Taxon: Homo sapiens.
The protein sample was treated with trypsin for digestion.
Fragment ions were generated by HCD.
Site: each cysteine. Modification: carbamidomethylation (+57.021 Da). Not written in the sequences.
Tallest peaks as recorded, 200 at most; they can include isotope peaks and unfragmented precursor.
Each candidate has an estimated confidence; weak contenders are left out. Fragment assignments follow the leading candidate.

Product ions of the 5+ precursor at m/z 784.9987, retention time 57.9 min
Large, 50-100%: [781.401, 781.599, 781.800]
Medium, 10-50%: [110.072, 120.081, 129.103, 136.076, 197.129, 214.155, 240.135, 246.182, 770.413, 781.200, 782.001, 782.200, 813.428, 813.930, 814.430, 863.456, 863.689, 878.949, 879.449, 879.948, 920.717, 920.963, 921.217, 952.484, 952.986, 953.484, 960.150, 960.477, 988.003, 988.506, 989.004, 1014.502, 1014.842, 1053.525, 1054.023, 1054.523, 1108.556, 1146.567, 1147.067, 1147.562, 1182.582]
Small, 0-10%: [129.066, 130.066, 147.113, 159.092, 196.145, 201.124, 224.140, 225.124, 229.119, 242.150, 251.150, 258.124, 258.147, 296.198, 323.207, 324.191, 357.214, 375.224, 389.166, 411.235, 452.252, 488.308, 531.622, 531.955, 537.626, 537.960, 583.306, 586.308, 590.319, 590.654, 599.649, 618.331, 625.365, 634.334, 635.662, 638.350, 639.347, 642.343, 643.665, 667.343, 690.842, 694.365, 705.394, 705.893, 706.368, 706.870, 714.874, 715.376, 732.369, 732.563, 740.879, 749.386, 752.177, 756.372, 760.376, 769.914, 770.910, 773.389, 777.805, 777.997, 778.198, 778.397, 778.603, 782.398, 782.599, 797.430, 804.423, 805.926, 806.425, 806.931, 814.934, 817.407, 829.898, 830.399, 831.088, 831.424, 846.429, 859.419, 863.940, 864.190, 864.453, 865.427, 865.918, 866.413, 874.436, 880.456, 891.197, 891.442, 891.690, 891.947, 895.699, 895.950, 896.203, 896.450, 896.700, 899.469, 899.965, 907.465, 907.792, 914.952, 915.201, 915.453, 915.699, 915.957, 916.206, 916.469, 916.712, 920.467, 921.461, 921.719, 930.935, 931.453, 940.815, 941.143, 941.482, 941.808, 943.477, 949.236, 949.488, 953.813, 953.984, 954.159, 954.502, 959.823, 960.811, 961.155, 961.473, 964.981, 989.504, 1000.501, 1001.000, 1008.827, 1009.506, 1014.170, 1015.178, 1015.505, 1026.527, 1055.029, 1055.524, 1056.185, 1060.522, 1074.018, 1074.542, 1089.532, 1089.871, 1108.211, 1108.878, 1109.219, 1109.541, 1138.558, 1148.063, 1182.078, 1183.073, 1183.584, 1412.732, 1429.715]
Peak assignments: y1 = 147.11 | y2 = 246.18 | y3 = 375.22 | y4 = 488.31 | y5 = 625.37 | y12²⁺ = 705.39 | y13²⁺ = 769.91 | y14²⁺ = 813.43 | y15²⁺ = 878.95 | y15³⁺ = 586.31 | y16²⁺ = 952.48 | y17²⁺ = 988.00 | y18²⁺ = 1053.53 | y19²⁺ = 1146.57 | y20²⁺ = 1182.08 | y21³⁺ = 831.09 | y24³⁺ = 940.82 | y25³⁺ = 959.82 | y26³⁺ = 1014.17 | y29³⁺ = 1108.21 | b2 = 242.15 | b13²⁺ = 715.38 | y1-H2O = 129.10 | y3-H2O = 357.21 | y14-H2O²⁺ = 804.42 | y16-H2O²⁺ = 943.48 | b2-H2O = 224.14 | b2-NH3 = 225.12 | b3-H2O = 323.21 | b3-NH3 = 324.19 | b4-H2O = 452.25 | b6-NH3 = 638.35 | b8-NH3 = 863.46 | b9-NH3 = 1026.53 | b12-NH3²⁺ = 642.34 | b13-H2O²⁺ = 706.37 | b14-H2O²⁺ = 770.41 | b15-H2O²⁺ = 805.93 | b15-NH3²⁺ = 806.43 | b16-NH3²⁺ = 899.47 | b17-NH3²⁺ = 964.98 | b18-NH3²⁺ = 1000.50 | a2 = 214.16 | p-H2O⁵⁺ = 781.20 | p-NH3⁵⁺ = 781.40 | internal TV = 201.12 | internal VE = 229.12 | internal EK-H2O = 240.14 | internal LH = 251.15 | internal AW = 258.12 | internal EK = 258.15 | internal AWM = 389.17 | internal KGPQ = 411.24 | imm H = 110.07 | imm F = 120.08 | imm Y = 136.08 | imm W = 159.09 | y12²⁺ iso1 = 705.89 | b13-H2O²⁺ iso1 = 706.87 | b14-H2O²⁺ iso1 = 770.91 | p-NH3⁵⁺ iso1 = 781.60 | p-NH3⁵⁺ iso2 = 781.80 | p-NH3⁵⁺ iso3 = 782.00 | b15-NH3²⁺ iso1 = 806.93 | y14²⁺ iso1 = 813.93 | y14²⁺ iso2 = 814.43 | y14²⁺ iso3 = 814.93 | y21³⁺ iso1 = 831.42 | y15²⁺ iso1 = 879.45 | y15²⁺ iso2 = 879.95 | y15²⁺ iso3 = 880.46 | b16-NH3²⁺ iso1 = 899.97 | y24³⁺ iso1 = 941.14 | y24³⁺ iso2 = 941.48 | y24³⁺ iso3 = 941.81 | y16²⁺ iso1 = 952.99 | y16²⁺ iso2 = 953.48 | y16²⁺ iso3 = 953.98 | y25³⁺ iso1 = 960.15 | y25³⁺ iso2 = 960.48 | y25³⁺ iso3 = 960.81 | y17²⁺ iso1 = 988.51 | y17²⁺ iso2 = 989.00 | y17²⁺ iso3 = 989.50 | b18-NH3²⁺ iso1 = 1001.00 | y26³⁺ iso1 = 1014.50 | y26³⁺ iso2 = 1014.84 | y26³⁺ iso3 = 1015.18 | y18²⁺ iso1 = 1054.02 | y18²⁺ iso2 = 1054.52 | y18²⁺ iso3 = 1055.03 | y19²⁺ iso1 = 1147.07 | y19²⁺ iso2 = 1147.56 | y19²⁺ iso3 = 1148.06 | y20²⁺ iso1 = 1182.58
First choice: QLVEKGPQYGTVEKAWMAFMSEAERVSELHLEVK picked at isotope +1 45%; QLVEKGPQ(deam)YGTVEKAWMAFMSEAERVSELHLEVK 45%
Either deamidation, or the instrument picked a heavier isotope.
Protein: Protein kinase C and casein kinase substrate in neurons protein 2 (PACSIN2, Q9UNF0)